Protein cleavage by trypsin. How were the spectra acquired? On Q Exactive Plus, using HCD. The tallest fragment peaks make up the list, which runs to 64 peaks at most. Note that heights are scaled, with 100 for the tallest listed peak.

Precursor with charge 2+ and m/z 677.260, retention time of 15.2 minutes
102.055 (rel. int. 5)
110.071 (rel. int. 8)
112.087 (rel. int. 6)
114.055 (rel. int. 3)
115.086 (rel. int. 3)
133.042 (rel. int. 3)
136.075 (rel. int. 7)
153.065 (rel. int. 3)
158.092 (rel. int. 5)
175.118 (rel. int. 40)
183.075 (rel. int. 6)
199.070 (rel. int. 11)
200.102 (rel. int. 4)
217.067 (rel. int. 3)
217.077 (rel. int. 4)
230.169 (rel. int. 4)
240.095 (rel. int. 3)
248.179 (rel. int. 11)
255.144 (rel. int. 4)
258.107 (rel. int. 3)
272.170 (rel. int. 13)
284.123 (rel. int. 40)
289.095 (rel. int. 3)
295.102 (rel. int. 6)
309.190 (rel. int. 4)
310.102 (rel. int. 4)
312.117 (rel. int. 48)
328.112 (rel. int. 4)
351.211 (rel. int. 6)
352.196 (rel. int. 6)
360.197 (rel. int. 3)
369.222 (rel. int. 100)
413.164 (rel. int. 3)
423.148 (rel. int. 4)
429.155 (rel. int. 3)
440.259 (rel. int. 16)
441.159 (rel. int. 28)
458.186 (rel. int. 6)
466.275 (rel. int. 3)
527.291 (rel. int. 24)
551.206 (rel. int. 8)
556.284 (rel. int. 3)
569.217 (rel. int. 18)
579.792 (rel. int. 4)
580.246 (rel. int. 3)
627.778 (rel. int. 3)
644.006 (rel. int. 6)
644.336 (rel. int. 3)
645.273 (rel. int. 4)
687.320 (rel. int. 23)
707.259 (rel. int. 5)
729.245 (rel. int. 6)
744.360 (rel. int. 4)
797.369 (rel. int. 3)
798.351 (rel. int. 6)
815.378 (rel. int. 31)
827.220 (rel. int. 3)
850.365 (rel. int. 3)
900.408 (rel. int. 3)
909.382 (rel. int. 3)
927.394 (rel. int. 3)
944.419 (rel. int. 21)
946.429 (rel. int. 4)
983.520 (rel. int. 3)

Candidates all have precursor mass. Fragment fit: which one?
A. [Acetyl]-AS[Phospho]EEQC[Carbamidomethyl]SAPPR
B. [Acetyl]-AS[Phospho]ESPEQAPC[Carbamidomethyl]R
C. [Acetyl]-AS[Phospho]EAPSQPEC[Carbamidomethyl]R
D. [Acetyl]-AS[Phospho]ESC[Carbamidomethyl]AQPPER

The answer is A, [Acetyl]-AS[Phospho]EEQC[Carbamidomethyl]SAPPR. Matching the b and y ions to the spectrum gives 10 for A, 3 for B, 3 for C and 3 for D.

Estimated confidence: very high, 99%
Peak annotations:
m/z 102.055: immonium E
m/z 112.087: immonium R-NH3
m/z 114.055: b1+
m/z 133.042: immonium C(cam)
m/z 158.092: y1-NH3+
m/z 175.118: y1+
m/z 183.075: b2-H3PO4+
m/z 240.095: int EQ-H2O
m/z 255.144: y2-NH3+
m/z 258.107: int EQ
m/z 272.170: y2+
m/z 289.095: int QC[Carbamidomethyl]
m/z 312.117: b3-H3PO4+
m/z 351.211: y3-H2O+
m/z 352.196: y3-NH3+
m/z 369.222: y3+
m/z 440.259: y4+
m/z 441.159: b4-H3PO4+
m/z 527.291: y5+
m/z 569.217: b5-H3PO4+
m/z 687.320: y6+
m/z 729.245: b6-H3PO4+
m/z 797.369: y7-H2O+
m/z 798.351: y7-NH3+
m/z 815.378: y7+
m/z 827.220: b6+
m/z 927.394: y8-NH3+
m/z 944.419: y8+